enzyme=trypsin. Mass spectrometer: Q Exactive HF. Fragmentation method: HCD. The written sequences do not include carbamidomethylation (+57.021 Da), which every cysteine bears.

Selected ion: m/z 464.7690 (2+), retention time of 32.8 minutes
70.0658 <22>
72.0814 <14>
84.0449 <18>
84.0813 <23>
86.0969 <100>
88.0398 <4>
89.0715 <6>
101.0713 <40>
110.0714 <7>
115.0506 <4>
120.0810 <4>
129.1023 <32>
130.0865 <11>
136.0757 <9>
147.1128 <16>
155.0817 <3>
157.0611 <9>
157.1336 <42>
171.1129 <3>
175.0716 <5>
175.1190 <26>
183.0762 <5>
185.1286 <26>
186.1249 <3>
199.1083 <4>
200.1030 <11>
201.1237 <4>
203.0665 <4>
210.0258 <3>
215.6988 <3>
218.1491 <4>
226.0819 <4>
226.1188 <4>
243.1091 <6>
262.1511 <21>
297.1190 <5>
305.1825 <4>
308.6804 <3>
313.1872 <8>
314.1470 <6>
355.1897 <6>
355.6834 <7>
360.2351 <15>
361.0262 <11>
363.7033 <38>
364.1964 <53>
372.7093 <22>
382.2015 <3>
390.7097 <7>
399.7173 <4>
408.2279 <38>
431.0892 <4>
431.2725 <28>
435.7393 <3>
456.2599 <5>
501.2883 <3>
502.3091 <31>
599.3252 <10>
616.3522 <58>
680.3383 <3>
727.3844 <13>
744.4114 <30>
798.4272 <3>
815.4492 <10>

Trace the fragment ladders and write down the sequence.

For precursor m/z 464.7690 and charge 2+: neutral mass 927.523 Da.

y series | from C-terminus | start H2O + H+ (19.018):
y1 175.1190: +156.1012 = R
y3 360.2351: +185.1161 = perhaps G + K (order unknown)
y4 431.2725: +71.0374 = A
y5 502.3091: +71.0366 = A
y6 616.3522: +114.0431 = N
y7 744.4114: +128.0592 = Q
y8 815.4492: +71.0378 = A
Last y ion to whole peptide (MH+): 113.08 = L/I

The b ladder begins at 1.007 (a proton) and is read from the N-terminus:
b2 185.1286: +184.1213 = perhaps A + L/I (order unknown)
b3 313.1872: +128.0586 = Q

Result: LAQNAA<gap 185.1161>R, incomplete where a mass is shown. I and L are not distinguished.

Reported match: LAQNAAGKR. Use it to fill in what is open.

The gap of 185.1161 is GK, calculated 185.116.
Total: 927.525 Da calculated, 927.523 Da from the precursor.

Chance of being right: 0.99
Assigned peaks:
84.0449: Imm-Q-17
84.0813: Imm-K-17
86.0969: Imm-L/I
101.0713: Imm-Q
157.1336: a(2)
175.1190: y(1)
185.1286: b(2)
186.1249: internal GK
200.1030: internal AQ
243.1091: internal QN
308.6804: y(6)^2
313.1872: b(3)
314.1470: internal AQN
360.2351: y(3)
364.1964: y(7)-17^2
372.7093: y(7)^2
399.7173: y(8)-17^2
408.2279: y(8)^2
431.2725: y(4)
456.2599: precursor-17^2
502.3091: y(5)
599.3252: y(6)-17
616.3522: y(6)
727.3844: y(7)-17
744.4114: y(7)
798.4272: y(8)-17
815.4492: y(8)